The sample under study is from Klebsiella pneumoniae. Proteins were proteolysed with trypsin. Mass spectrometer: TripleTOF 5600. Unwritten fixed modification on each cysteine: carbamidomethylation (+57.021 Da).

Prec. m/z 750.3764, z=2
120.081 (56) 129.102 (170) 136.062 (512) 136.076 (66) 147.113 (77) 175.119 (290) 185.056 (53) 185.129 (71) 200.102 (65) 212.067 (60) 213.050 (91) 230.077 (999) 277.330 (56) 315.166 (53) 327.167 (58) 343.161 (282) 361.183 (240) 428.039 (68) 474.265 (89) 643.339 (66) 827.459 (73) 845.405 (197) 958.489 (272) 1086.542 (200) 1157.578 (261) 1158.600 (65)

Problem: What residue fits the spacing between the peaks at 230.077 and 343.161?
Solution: It works out to 113.084, which fits leucine or isoleucine (L/I) (residue mass 113.084).

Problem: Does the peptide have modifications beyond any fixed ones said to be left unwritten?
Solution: No, nothing to report.

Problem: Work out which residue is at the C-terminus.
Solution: R (arginine).

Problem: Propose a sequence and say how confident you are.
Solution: {"DNIAQLNQEIGER": "very strong, 99%"}

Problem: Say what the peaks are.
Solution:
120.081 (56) [unassigned] 129.102 (170) [unassigned] 136.062 (512) [unassigned] 136.076 (66) [unassigned] 147.113 (77) [unassigned] 175.119 (290) [y1] 185.056 (53) [unassigned] 185.129 (71) [internal IA] 200.102 (65) [internal AQ] 212.067 (60) [b2-H2O] 213.050 (91) [b2-NH3] 230.077 (999) [b2] 277.330 (56) [unassigned] 315.166 (53) [a3] 327.167 (58) [unassigned] 343.161 (282) [b3] 361.183 (240) [y3] 428.039 (68) [unassigned] 474.265 (89) [y4] 643.339 (66) [unassigned] 827.459 (73) [unassigned] 845.405 (197) [y7] 958.489 (272) [y8] 1086.542 (200) [y9] 1157.578 (261) [y10] 1158.600 (65) [unassigned]

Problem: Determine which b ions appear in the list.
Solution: b2 and b3.

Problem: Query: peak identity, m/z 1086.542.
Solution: The signal at m/z 1086.542 corresponds to y9, namely the last 9 residues (QLNQEIGER), charge 1+.

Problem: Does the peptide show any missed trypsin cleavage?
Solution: Missed cleavages: none.